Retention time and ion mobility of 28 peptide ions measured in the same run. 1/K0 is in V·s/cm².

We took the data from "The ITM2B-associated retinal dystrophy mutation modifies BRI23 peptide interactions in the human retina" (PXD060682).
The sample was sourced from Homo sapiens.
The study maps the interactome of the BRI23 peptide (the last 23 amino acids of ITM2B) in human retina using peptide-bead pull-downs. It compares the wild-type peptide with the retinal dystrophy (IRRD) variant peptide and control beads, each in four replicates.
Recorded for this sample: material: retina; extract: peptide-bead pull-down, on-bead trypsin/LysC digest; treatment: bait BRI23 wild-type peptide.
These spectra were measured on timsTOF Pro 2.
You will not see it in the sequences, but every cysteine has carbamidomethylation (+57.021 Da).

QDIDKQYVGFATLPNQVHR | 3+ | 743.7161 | 27.8 min | 1.054
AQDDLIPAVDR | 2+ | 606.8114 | 23.3 min | 0.926
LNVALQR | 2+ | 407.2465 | 15.4 min | 0.755
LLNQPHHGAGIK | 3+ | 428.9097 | 7.2 min | 0.769
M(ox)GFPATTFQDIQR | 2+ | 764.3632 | 29.7 min | 1.028
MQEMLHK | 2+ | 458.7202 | 8.4 min | 0.780
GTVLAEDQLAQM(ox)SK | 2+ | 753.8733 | 26.0 min | 1.039
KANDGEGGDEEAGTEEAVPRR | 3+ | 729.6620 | 8.3 min | 0.971
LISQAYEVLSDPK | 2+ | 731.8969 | 30.0 min | 1.037
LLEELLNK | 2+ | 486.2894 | 29.7 min | 0.833
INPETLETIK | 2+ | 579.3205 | 24.3 min | 0.863
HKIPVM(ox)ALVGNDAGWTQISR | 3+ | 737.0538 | 29.7 min | 0.903
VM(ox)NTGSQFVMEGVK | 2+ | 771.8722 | 22.9 min | 1.036
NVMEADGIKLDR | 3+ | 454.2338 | 20.7 min | 0.781
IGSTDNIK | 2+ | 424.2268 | 7.2 min | 0.759
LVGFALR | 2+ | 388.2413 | 28.0 min | 0.762
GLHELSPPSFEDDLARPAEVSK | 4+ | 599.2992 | 29.7 min | 0.928
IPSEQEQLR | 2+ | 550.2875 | 11.2 min | 0.871
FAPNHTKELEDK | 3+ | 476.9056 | 7.8 min | 0.760
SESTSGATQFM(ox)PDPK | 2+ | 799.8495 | 20.2 min | 1.016
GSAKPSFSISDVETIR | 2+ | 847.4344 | 29.5 min | 1.109
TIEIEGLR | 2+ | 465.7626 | 24.3 min | 0.840
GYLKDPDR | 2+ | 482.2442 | 8.2 min | 0.846
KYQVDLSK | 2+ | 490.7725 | 10.8 min | 0.839
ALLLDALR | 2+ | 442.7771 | 34.3 min | 0.841
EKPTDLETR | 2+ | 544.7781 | 7.7 min | 0.850
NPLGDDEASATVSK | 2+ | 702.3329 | 12.8 min | 0.980
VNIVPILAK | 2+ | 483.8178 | 32.2 min | 0.839